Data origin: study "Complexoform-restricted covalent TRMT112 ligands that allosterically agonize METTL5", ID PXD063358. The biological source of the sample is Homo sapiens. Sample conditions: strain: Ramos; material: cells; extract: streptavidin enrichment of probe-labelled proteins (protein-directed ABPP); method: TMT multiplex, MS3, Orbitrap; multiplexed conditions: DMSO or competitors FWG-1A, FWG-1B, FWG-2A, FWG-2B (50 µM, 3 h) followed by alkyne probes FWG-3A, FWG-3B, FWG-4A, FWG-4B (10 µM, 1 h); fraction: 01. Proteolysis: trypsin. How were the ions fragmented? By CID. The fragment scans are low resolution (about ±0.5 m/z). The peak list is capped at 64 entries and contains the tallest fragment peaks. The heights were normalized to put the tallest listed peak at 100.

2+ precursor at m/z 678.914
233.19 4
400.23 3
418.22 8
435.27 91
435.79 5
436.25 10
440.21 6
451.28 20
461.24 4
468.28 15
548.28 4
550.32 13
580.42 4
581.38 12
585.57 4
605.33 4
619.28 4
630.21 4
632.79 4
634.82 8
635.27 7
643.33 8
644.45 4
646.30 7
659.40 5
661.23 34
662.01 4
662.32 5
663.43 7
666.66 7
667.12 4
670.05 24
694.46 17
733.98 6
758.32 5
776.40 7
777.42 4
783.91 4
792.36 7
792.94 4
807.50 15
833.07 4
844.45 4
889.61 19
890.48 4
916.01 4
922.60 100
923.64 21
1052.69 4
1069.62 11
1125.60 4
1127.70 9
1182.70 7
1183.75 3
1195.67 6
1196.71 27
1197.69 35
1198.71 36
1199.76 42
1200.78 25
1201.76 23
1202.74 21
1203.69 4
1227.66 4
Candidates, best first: {"(+304.21)-YLILDFLR": 0.99}
Modified residues: a TMTpro tag on the N-terminus
Theoretical neutral mass: 1355.8138 Da
Matched intensity: 47%
Order not shown by the fragments: none
Matched peaks:
m/z 922.60: b5
m/z 435.27: y3
m/z 670.05: precursor-H2O(2+)
m/z 923.64: b5 iso1
m/z 889.61: y7
m/z 694.46: b3
m/z 468.28: b1
m/z 807.50: b4
m/z 550.32: y4
m/z 581.38: b2
m/z 1069.62: b6
m/z 418.22: y3-NH3
m/z 776.40: y6
m/z 646.30: y5-NH3
m/z 663.43: y5
m/z 1182.70: b7
m/z 440.21: a1
m/z 890.48: y7 iso1
m/z 777.42: y6 iso1
m/z 1183.75: b7 iso1